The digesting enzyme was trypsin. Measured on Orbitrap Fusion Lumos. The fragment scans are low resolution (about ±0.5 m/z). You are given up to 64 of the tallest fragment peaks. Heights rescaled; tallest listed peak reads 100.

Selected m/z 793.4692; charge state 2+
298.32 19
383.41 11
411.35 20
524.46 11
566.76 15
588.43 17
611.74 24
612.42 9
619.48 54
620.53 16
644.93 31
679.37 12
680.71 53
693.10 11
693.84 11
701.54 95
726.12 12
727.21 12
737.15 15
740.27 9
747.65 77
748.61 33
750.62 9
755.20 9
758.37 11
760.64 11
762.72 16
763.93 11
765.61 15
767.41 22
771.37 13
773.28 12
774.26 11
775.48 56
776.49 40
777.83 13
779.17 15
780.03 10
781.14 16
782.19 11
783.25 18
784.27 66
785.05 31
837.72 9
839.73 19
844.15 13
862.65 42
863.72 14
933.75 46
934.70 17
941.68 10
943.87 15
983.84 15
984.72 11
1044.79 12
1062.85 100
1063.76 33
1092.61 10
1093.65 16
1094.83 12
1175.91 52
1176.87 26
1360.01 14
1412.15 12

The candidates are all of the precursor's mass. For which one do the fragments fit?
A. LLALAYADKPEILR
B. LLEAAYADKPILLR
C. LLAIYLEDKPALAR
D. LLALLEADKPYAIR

LLALLEADKPYAIR (D). Matches (b and y ions) = 11 for A, 5 for B, 9 for C and 16 for D.

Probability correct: 99%
Annotated peaks:
b(3) 298.32
a(4) 383.41
b(4) 411.35
b(5) 524.46
y(10)²⁺ 588.43
y(5) 619.48
y(5) 13C 620.53
y(11)²⁺ 644.93
y(12)²⁺ 680.71
y(13)²⁺ 737.15
y(6) 747.65
y(6) 13C 748.61
parent-H2O²⁺ 784.27
b(8) 839.73
y(7) 862.65
y(7) 13C 863.72
y(8) 933.75
y(8) 13C 934.70
y(9)-H2O 1044.79
y(9) 1062.85
y(9) 13C 1063.76
y(10) 1175.91
y(10) 13C 1176.87
y(12) 1360.01
b(13) 1412.15